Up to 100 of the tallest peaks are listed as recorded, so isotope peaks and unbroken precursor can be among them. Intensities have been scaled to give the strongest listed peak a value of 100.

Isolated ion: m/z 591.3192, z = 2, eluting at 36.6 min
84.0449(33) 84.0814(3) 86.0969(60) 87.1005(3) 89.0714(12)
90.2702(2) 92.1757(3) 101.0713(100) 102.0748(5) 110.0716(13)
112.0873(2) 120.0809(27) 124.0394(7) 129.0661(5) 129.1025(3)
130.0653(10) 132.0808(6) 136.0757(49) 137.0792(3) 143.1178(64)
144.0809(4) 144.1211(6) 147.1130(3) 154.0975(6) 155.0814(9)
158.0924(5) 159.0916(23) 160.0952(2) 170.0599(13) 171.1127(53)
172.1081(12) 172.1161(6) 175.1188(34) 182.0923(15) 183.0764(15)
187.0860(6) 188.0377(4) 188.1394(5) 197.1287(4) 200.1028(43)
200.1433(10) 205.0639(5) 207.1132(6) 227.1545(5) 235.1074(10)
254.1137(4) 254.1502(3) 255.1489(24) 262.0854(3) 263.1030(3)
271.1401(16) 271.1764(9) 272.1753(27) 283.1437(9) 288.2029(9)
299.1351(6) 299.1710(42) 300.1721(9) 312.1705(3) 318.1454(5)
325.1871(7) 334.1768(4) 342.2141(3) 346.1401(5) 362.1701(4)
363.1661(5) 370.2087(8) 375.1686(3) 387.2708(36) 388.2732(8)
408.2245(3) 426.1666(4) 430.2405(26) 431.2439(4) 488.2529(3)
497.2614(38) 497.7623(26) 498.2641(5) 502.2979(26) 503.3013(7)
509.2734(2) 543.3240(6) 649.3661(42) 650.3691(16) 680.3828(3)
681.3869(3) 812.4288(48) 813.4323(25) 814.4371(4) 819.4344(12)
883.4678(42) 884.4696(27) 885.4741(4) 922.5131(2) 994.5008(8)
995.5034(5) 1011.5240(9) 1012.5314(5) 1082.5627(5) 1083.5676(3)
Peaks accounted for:
y1 +R 175.12
y2 +L 288.20
y3 +V 387.27
y4 +D 502.30
y5 +F 649.37
y5²⁺ 325.19
y6 +Y 812.43
y7 +A 883.47
y8 +Q 1011.52
y9 +A 1082.56
b2 +VA 171.11
b3 +Q 299.17
b4 +A 370.21
y1-NH3 158.09
y8-NH3 994.50
y8-H2O²⁺ 497.26
a2 143.12
a3 271.18
a4 342.21
int AQ-CO 172.11
int AQ 200.10
int AY-CO 207.11
int AY 235.11
int FD 263.10
int AQA 271.14
int FDV 362.17
int QAY 363.17
int YFD 426.17
imm Q-NH3 84.04
imm L/I 86.10
imm Q 101.07
imm R-NH3 112.09
imm F 120.08
imm Y 136.08
imm L/I iso1 87.10
imm Q iso1 102.07
imm Y iso1 137.08
a2 iso1 144.12
b2 iso1 172.12
b3 iso1 300.17
y3 iso1 388.27
y8-H2O²⁺ iso1 497.76
y8-H2O²⁺ iso2 498.26
y4 iso1 503.30
y5 iso1 650.37
y6 iso1 813.43
y6 iso2 814.44
y7 iso1 884.47
y7 iso2 885.47
y8-NH3 iso1 995.50
y8 iso1 1012.53
y9 iso1 1083.57
Likeliest peptide: VAQAYFDVLR (99%)
Error: -0.2 ppm; Explained intensity: 74%; Bond coverage: 9 of 9; Source protein: Outer membrane protein TolC (tolC, B6ELZ6); Protein positions: 129-138; Taxon: Aliivibrio salmonicida; Observed mass: 1180.624 Da
Probably co-isolated: AGLGM(+15.99)MDGVLEHIPSAR, 3+, precursor 590.63. Ions: b2 129.07, y4 430.24, y5 543.32, y6 680.38, y8 922.51

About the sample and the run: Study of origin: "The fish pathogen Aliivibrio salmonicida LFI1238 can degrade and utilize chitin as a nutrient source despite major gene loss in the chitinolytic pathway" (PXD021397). Source organism: Aliivibrio salmonicida LFI1238. Experimental condition: strain: LFI1238; medium: minimal medium with 1% beta-chitin as sole carbon source; time: mid-exponential phase. Proteins were proteolysed with trypsin. Peptides were fragmented with HCD and the spectra were recorded on Q Exactive.